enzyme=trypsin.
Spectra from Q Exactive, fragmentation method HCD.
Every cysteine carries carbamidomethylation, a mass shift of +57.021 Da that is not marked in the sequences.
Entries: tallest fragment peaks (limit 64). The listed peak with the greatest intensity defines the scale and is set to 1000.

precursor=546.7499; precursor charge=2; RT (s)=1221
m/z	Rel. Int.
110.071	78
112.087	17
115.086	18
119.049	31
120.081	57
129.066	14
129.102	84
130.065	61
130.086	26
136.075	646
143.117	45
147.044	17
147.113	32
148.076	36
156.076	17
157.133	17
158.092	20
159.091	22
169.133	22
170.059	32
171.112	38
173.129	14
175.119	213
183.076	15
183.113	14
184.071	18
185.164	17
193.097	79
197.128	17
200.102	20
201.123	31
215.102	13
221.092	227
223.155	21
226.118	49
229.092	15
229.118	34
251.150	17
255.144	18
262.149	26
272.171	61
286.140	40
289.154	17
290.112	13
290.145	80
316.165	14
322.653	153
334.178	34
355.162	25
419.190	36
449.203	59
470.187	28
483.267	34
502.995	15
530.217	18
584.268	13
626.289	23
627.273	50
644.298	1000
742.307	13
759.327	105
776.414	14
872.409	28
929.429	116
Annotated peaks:
| m/z | ion |
|---|---|
| 112.087 | imm. R-NH3 |
| 136.075 | imm. Y |
| 143.117 | internal GL-CO |
| 158.092 | y1-NH3 |
| 171.112 | internal GL |
| 175.119 | y1 |
| 193.097 | a2 |
| 201.123 | internal LD-CO |
| 221.092 | b2 |
| 226.118 | internal PQ |
| 229.118 | internal LD |
| 286.140 | internal GLD |
| 290.145 | y2 |
| 316.165 | b3-H2O |
| 322.653 | y5++ |
| 334.178 | b3 |
| 355.162 | internal PQE |
| 419.190 | y3 |
| 449.203 | b4 |
| 470.187 | internal DPQE |
| 530.217 | y4-NH3 |
| 626.289 | y5-H2O |
| 627.273 | y5-NH3 |
| 644.298 | y5 |
| 759.327 | y6 |
| 872.409 | y7 |
| 929.429 | y8 |
First choice: YGLDPQEDR
Confidence in the match: very high
Mods: none
Monoisotopic mass: 1091.4884 Da
Precursor mass error: -2.8 ppm